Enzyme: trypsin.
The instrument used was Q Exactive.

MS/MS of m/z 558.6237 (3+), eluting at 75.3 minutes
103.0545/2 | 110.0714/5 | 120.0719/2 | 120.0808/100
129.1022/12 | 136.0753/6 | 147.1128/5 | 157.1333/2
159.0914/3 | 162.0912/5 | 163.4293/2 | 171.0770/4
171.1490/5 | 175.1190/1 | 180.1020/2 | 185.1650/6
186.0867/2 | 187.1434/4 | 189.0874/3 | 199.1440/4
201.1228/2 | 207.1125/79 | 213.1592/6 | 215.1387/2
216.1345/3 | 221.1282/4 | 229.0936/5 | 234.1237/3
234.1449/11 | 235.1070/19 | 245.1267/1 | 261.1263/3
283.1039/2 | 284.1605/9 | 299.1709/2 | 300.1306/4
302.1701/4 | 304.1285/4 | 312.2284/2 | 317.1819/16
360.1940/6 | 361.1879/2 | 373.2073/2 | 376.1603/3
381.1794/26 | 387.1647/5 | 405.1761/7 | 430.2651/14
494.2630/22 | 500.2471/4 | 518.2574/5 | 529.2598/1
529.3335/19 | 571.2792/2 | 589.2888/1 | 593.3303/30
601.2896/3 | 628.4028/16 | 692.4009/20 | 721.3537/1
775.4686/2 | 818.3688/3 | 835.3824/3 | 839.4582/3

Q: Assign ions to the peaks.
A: 120.0808 (immonium F), 129.1022 (y1-H2O), 147.1128 (y1), 171.0770 (ST-H2O internal), 171.1490 (VV-CO internal), 185.1650 (VI-CO internal), 186.0867 (AN internal), 187.1434 (TL-CO internal), 189.0874 (ST internal), 199.1440 (VV internal), 207.1125 (a2), 213.1592 (VI internal), 215.1387 (TL internal), 216.1345 (y2-H2O), 229.0936 (NN internal), 234.1449 (y2), 235.1070 (b2), 261.1263 (IM(+15.99) internal), 284.1605 (STL-H2O internal), 299.1709 (LAN internal), 300.1306 (ANN internal), 302.1701 (STL internal), 304.1285 (b3-H2O), 312.2284 (VVI internal), 317.1819 (y3-CH4SO), 360.1940 (VIM(+15.99) internal), 361.1879 (NFV internal), 373.2073 (STLA internal), 376.1603 (NNF internal), 381.1794 (y3), 405.1761 (b4-H2O), 430.2651 (y4-CH4SO), 494.2630 (y4), 518.2574 (b5-H2O), 529.3335 (y5-CH4SO), 589.2888 (b6-H2O), 593.3303 (y5), 628.4028 (y6-CH4SO), 692.4009 (y6), 721.3537 (b7), 775.4686 (y7-CH4SO), 818.3688 (b8-NH3), 835.3824 (b8), 839.4582 (y7)

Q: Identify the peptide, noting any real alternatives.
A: SFSTLANNFVVIM(+15.99)SK
Chance of being right: 99%
Also possible: n/a

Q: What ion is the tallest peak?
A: The annotation at m/z 120.0808 is immonium F, which stands for the immonium ion of phenylalanine.

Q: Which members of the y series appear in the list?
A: y1, y2, y3, y4, y5, y6 and y7.

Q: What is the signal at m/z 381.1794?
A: The identity of the m/z 381.1794 peak is y3: the last 3 residues (MSK), charge 1+.

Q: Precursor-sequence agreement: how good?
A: Expected m/z 558.6238; deviation -0.1 ppm.